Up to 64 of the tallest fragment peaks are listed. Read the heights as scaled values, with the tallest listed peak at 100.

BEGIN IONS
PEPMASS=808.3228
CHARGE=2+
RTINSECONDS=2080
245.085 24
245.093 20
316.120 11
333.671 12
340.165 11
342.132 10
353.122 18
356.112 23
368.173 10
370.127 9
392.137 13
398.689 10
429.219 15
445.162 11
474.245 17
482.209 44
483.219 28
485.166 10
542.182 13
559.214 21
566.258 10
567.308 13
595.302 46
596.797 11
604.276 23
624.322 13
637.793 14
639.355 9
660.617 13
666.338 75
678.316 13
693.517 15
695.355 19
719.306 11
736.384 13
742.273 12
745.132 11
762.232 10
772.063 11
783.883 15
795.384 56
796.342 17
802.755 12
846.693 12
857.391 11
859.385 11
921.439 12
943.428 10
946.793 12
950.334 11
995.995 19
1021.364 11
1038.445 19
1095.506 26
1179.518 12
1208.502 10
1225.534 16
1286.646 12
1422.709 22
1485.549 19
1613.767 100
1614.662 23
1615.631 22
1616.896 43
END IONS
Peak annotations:
mz,ion
666.338,b5
795.384,b6
595.302,b4
482.209,b3
1095.506,b9
1038.445,b8
392.137,y3
950.334,y8
340.165,a2
1021.364,y9
Rank 1: (cam)-YFNIAENEGEEED
Match probability: 0.40
Close rivals: none of these (confidence 0.60)
Measured neutral mass: 1614.631 Da

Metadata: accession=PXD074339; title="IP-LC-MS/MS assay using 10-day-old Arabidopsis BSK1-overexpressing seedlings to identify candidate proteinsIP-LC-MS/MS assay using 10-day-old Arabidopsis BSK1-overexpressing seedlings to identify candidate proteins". Organism(s): Arabidopsis thaliana. The sample: material: seedlings; time: 10 days; extract: anti-GFP immunoprecipitation. Cleavage enzyme: trypsin. Instrument: timsTOF Pro, CID.